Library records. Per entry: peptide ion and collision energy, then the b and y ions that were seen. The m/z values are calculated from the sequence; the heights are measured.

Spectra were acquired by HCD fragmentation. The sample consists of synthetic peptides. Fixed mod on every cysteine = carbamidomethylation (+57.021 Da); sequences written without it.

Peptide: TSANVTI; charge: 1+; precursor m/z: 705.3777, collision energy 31
189.087 , 29 = b2
233.150 , 15 = y2
260.124 , 15 = b3
374.167 , 100 = b4
473.235 , 74 = b5
574.283 , 16 = b6

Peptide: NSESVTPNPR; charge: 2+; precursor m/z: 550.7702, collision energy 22
202.082 , 51 = b2
272.172 , 8 = y2
331.125 , 30 = b3
386.215 , 2 = y3
418.157 , 18 = b4
450.233 , 8 = y8^2
483.267 , 69 = y4
493.749 , 9 = y9^2
517.225 , 12 = b5
584.315 , 100 = y5
618.273 , 16 = b6
683.383 , 32 = y6
770.416 , 71 = y7
829.369 , 2 = b8
899.458 , 30 = y8
986.490 , 1 = y9

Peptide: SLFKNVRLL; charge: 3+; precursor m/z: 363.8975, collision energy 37
132.102 , 4 = y1
201.123 , 8 = b2
245.186 , 5 = y2
371.750 , 3 = y6^2
401.287 , 13 = y3
500.355 , 28 = y4
614.398 , 100 = y5
742.493 , 29 = y6
889.562 , 4 = y7

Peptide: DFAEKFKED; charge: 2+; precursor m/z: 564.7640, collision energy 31
263.103 , 82 = b2
334.140 , 32 = b3
391.182 , 24 = y3
433.724 , 56 = b7^2
463.182 , 14 = b4
498.245 , 51 = b8^2
507.251 , 64 = y8^2
538.251 , 30 = y4
591.277 , 7 = b5
666.346 , 38 = y5
738.346 , 15 = b6
795.388 , 39 = y6
866.441 , 100 = b7

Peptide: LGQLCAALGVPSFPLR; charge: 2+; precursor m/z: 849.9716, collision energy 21
175.119 , 2 = y1
299.171 , 7 = b3
385.256 , 14 = y3
412.255 , 5 = b4
532.324 , 2 = y4
572.286 , 5 = b5
619.356 , 1 = y5
643.323 , 6 = b6
644.348 , 1 = y12^2
700.890 , 1 = y13^2
714.360 , 13 = b7
716.409 , 100 = y6
764.919 , 2 = y14^2
815.477 , 9 = y7
827.444 , 24 = b8
872.499 , 42 = y8
884.466 , 9 = b9
983.534 , 56 = b10
985.583 , 14 = y9
1056.620 , 10 = y10
1127.657 , 8 = y11
1287.688 , 8 = y12
1314.688 , 4 = b13
1400.772 , 2 = y13

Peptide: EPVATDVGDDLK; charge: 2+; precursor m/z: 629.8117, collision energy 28
147.113 , 10 = y1
227.103 , 6 = b2
260.197 , 24 = y2
326.171 , 3 = b3
375.224 , 9 = y3
397.208 , 4 = b4
431.711 , 4 = y8^2
467.230 , 3 = y9^2
490.251 , 5 = y4
516.764 , 5 = y10^2
547.272 , 60 = y5
565.290 , 16 = y11^2
613.283 , 1 = b6
646.341 , 37 = y6
712.351 , 2 = b7
761.368 , 74 = y7
862.415 , 100 = y8
933.452 , 79 = y9
999.427 , 2 = b10
1032.521 , 21 = y10

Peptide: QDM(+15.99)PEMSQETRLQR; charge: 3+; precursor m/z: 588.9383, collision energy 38
175.119 , 26 = y1
244.093 , 8 = b2
303.178 , 3 = y2
337.209 , 18 = y5^2
391.128 , 3 = b3
416.262 , 7 = y3
465.759 , 3 = y7^2
509.275 , 18 = y8^2
574.796 , 39 = y9^2
639.317 , 21 = y10^2
673.410 , 2 = y5
687.843 , 100 = y11^2
761.361 , 3 = y12^2
1017.544 , 1 = y8

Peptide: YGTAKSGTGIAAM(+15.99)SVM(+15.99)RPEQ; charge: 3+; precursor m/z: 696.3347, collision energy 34
147.076 , 32 = y1
221.092 , 23 = b2
322.140 , 22 = b3
373.172 , 33 = y3
383.690 , 2 = b8^2
393.177 , 10 = b4
412.201 , 6 = b9^2
468.743 , 14 = b10^2
504.261 , 24 = b11^2
505.226 , 5 = y8^2
521.272 , 14 = b5
529.273 , 58 = y4
539.780 , 5 = b12^2
608.304 , 11 = b6
665.325 , 5 = b7
676.308 , 78 = y5
766.373 , 8 = b8
775.377 , 39 = y6
823.394 , 100 = b9
862.409 , 92 = y7
936.479 , 46 = b10
1007.516 , 30 = b11
1009.444 , 26 = y8
1078.553 , 15 = b12
1080.481 , 12 = y9
1151.518 , 6 = y10

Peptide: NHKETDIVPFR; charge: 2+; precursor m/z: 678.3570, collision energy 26
252.109 , 100 = b2
380.204 , 20 = b3
419.240 , 43 = y3
509.247 , 21 = b4
518.309 , 8 = y4
552.806 , 13 = y9^2
610.294 , 5 = b5
621.336 , 39 = y10^2
631.393 , 37 = y5
725.321 , 20 = b6
746.420 , 16 = y6
847.467 , 29 = y7
937.474 , 18 = b8
976.510 , 83 = y8
1104.605 , 83 = y9

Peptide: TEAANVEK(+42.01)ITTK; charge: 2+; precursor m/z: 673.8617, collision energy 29
147.113 , 9 = y1
231.098 , 93 = b2
248.160 , 10 = y2
302.135 , 61 = b3
349.208 , 31 = y3
373.172 , 16 = b4
462.292 , 16 = y4
487.215 , 7 = b5
487.779 , 5 = y8^2
523.298 , 3 = y9^2
558.817 , 5 = y10^2
586.283 , 12 = b6
632.398 , 25 = y5
715.326 , 3 = b7
761.440 , 100 = y6
860.509 , 49 = y7
885.431 , 1 = b8
974.552 , 75 = y8
998.515 , 1 = b9
1045.589 , 52 = y9
1116.626 , 81 = y10

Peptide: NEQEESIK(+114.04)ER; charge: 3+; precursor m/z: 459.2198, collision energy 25
175.119 , 23 = y1
244.093 , 18 = b2
273.653 , 23 = y3^2
304.162 , 42 = y2
330.195 , 14 = y4^2
373.711 , 21 = y5^2
438.233 , 8 = y6^2
501.194 , 7 = b4
546.299 , 100 = y3
566.783 , 36 = y8^2
630.237 , 10 = b5
659.383 , 21 = y4
717.269 , 13 = b6
746.416 , 30 = y5
875.458 , 15 = y6